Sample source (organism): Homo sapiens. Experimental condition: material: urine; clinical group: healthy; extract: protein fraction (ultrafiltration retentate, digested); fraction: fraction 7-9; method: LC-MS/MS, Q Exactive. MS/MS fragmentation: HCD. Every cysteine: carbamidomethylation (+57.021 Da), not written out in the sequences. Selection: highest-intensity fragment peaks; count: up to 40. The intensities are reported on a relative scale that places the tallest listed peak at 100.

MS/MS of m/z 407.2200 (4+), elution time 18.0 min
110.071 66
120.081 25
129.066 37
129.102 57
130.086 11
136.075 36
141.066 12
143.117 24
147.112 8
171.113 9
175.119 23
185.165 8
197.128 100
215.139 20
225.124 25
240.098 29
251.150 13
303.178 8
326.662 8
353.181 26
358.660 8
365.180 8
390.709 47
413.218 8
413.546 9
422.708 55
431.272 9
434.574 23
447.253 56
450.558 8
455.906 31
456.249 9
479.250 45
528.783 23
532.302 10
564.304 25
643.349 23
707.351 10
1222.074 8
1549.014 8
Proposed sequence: ELQQAVLHM[Oxidation]EQRK
Certainty: good
Lower-ranked matches: -
Modified residues: oxidation on M9
Calculated mass: 1624.8355 Da
Share of listed intensity explained: 53%
Backbone bonds with an ion: 7 of 12
Source protein: Nucleobindin-1 (NUCB1, Q02818)
Protein positions: 388-400
Organism: Homo sapiens
Measured neutral mass: 1624.851 Da
Residues whose order the peaks leave open: E1-Q4, M9-E10, Q11-R12
Peak annotations:
immonium H: 110.07
y1-18: 129.10
y1-17: 130.09
y1: 147.11
a2: 215.14
b2-18: 225.12
b3-18: 353.18
y6-64^2: 390.71
y6^2: 422.71
y3: 431.27
y7-64^2: 447.25
y7^2: 479.25
y8^2: 528.78
y9-64^2: 532.30
y9^2: 564.30
y5-64: 643.35
y5: 707.35